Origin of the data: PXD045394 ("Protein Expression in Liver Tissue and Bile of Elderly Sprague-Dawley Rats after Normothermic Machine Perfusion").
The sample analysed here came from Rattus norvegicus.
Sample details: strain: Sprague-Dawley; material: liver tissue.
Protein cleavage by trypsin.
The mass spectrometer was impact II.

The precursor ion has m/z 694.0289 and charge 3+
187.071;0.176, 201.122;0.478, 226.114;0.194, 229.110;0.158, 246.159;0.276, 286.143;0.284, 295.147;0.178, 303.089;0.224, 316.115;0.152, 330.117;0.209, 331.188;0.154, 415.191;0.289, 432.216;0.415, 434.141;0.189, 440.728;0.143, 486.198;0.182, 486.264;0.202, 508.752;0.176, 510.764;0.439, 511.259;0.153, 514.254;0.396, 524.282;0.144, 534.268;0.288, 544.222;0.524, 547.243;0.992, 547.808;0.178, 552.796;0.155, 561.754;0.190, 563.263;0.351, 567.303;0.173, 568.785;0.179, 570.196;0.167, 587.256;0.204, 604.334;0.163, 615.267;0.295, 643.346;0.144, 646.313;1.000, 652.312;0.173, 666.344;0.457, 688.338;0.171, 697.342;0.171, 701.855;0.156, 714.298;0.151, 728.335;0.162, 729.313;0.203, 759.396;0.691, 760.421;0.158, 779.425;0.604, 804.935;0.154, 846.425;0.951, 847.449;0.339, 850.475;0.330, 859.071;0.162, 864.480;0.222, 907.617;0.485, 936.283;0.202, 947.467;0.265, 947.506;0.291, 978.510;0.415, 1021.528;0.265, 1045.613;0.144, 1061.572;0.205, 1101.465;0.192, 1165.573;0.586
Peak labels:
246.159 → y2
415.191 → y4-NH3
432.216 → y4
510.764 → b10++
547.243 → y5
567.303 → b11++
646.313 → y6
688.338 → p-NH3+++
759.396 → y7
846.425 → y8
947.467 → y9
Top candidate: IPPFHAASAQLTSLVDADAR
Match confidence: 90%
Competing matches: none
PTMs: none
Error: -4.8 ppm
Intensity explained: 31%
Bonds covered: 8 of 19
Protein's organism: Rattus norvegicus
Observed mass: 2079.065 Da
Termini: one end was not made by the enzyme
Stretches of unproven order: I1-Q10, A17-D18, A19-R20